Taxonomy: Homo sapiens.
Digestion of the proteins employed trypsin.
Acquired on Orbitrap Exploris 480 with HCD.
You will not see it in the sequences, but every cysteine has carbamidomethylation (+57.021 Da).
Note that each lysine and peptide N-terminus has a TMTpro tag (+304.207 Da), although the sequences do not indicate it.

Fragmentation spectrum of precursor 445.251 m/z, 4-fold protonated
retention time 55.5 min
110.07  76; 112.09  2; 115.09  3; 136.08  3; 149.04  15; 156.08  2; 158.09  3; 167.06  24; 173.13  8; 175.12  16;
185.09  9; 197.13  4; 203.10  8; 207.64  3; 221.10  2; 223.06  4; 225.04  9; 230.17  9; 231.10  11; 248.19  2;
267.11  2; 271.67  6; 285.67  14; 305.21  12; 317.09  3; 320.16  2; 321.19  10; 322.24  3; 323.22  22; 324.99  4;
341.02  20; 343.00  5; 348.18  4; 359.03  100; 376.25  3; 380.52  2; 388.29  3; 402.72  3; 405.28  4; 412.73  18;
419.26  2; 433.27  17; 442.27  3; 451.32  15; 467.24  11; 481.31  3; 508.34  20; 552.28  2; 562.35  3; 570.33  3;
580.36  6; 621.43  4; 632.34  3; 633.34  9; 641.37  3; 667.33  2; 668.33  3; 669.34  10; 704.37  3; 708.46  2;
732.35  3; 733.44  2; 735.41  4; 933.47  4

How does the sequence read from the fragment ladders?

Neutral precursor mass: 1776.975 Da, from m/z 445.251 at charge 4+.

The y-ion series, read from the C-terminus, with a start of 19.018 (water plus a proton):
y1 451.32: +432.30 = K(+304.21)
y2 508.34: +57.02 = G
y3 621.43: +113.09 = L/I
y4 708.46: +87.03 = S
Delta (MH+ - last y): 1069.52 = a gap, not read here

b series (read from the N-terminus; start 1.007, a proton):
b1 433.27: +432.26 = Q with the terminal +304.21
b2 570.33: +137.06 = H
b3 641.37: +71.04 = A
b5 933.47: +292.10 = a mass that would fit E + Y

Joining the ladders at b 933.47 and y 708.46: 137.06 = H

What the steps support is QHA(292.10 Da)HSLGK; they leave the rest open. L is written for L/I.

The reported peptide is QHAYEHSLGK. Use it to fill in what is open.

292.10: YE, 292.106 by calculation
The peptide's calculated mass is 1776.977 Da.

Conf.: 0.99
Interpreted peaks:
110.07: imm. H
508.34: y2
433.27: b1
451.32: y1
285.67: b2^2
305.21: intact tag
467.24: b5^2
321.19: b3^2
621.43: y3
933.47: b5
405.28: a1
641.37: b3
402.72: b4^2
570.33: b2
136.08: imm. Y
708.46: y4